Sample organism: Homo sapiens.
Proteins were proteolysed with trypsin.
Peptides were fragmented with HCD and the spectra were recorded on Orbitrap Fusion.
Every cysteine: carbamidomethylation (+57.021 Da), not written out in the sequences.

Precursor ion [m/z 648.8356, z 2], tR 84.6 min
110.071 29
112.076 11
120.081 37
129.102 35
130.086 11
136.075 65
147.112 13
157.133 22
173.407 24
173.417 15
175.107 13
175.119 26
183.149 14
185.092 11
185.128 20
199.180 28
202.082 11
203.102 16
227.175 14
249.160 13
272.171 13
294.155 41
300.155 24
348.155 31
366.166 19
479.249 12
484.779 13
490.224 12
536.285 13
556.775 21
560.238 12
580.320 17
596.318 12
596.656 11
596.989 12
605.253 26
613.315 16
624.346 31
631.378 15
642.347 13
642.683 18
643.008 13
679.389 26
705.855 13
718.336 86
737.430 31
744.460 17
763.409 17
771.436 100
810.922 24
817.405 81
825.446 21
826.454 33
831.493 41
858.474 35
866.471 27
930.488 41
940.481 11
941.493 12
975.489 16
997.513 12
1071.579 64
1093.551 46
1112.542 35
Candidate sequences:
1. ALDMEISAYRK	confident, 99%
Modified residues: none
Calculated monoisotopic mass: 1295.6544 Da
Precursor mass error: +1.8 ppm
Explained intensity: 23%
Cleavages seen: 7 of 10
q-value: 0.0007
Species: Homo sapiens
Neutral mass: 1295.657 Da
Order not fixed by the main ion series: S7-R10
Labelled peaks:
- y1-H2O, 129.102
- y1-NH3, 130.086
- immonium Y, 136.075
- y1, 147.112
- a2, 157.133
- b2, 185.128
- b3, 300.155
- y9^2, 556.775
- b5, 560.238
- y10^2, 613.315
- y5, 624.346
- y6, 737.430
- y7, 866.471
- y8, 997.513
- y9, 1112.542